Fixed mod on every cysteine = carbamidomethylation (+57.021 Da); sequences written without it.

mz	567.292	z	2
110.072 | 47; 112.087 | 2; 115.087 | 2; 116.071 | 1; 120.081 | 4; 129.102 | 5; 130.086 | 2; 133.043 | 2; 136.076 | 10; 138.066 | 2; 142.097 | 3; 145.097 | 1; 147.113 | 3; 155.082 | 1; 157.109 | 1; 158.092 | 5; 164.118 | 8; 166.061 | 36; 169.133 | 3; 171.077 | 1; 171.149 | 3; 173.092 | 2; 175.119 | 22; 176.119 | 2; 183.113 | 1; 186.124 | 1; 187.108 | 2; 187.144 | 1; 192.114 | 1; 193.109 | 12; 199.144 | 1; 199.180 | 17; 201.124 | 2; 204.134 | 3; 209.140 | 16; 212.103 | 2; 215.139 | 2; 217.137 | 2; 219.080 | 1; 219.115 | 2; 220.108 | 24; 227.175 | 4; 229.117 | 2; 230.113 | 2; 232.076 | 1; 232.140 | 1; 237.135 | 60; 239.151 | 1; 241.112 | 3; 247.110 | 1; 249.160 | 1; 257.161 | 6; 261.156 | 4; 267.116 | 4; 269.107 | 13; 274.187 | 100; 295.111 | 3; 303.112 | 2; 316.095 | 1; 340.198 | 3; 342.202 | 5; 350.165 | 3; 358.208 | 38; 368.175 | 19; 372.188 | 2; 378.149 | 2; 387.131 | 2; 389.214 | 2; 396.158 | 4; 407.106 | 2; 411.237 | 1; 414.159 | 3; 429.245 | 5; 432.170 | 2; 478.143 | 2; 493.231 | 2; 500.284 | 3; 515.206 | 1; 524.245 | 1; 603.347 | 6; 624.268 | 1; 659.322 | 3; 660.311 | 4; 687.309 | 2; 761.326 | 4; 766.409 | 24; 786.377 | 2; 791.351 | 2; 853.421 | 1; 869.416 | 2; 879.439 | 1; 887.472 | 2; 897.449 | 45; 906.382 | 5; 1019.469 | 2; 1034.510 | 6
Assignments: 175.119 (y(1) +R) | 274.187 (y(2) +V) | 389.214 (y(3) +D) | 603.347 (y(5) +TL) | 766.409 (y(6) +Y) | 897.449 (y(7) +M) | 1034.510 (y(8) +H) | 237.135 (b(2) +VH) | 368.175 (b(3) +M) | 157.109 (y(1)-H2O) | 158.092 (y(1)-NH3) | 257.161 (y(2)-NH3) | 372.188 (y(3)-NH3) | 879.439 (y(7)-H2O) | 350.165 (b(3)-H2O) | 209.140 (a(2)) | 187.144 (internal TL-CO) | 201.124 (internal LD-CO) | 215.139 (internal TL) | 229.117 (internal LD) | 241.112 (internal HM-CO) | 267.116 (internal MY-CO) | 269.107 (internal HM) | 295.111 (internal MY) | 378.149 (internal MYT-H2O) | 396.158 (internal MYT) | 432.170 (internal HMY) | 493.231 (internal YTLD) | 110.072 (imm H) | 112.087 (imm R-NH3) | 136.076 (imm Y)
Match: VHMYTLDVR
Posterior probability: 99%
Molecular formula: C50H80N14O14S | Explained intensity: 61% | Bonds covered: 7 of 8 | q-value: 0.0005

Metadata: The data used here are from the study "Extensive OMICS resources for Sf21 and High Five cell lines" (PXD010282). The study's record names Spodoptera frugiperda and Trichoplusia ni. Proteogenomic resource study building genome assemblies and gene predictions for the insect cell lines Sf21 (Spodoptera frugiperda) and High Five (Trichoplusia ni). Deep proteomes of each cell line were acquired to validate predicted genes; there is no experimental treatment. Recorded for this sample: strain: Sf21; material: cells; extract: tryptic peptides, high pH reversed-phase prefractionated; method: MaxQuant Andromeda peak list, HCD FTMS. Enzyme: trypsin. The software merged each recognised isotope cluster into one peak at charge 1.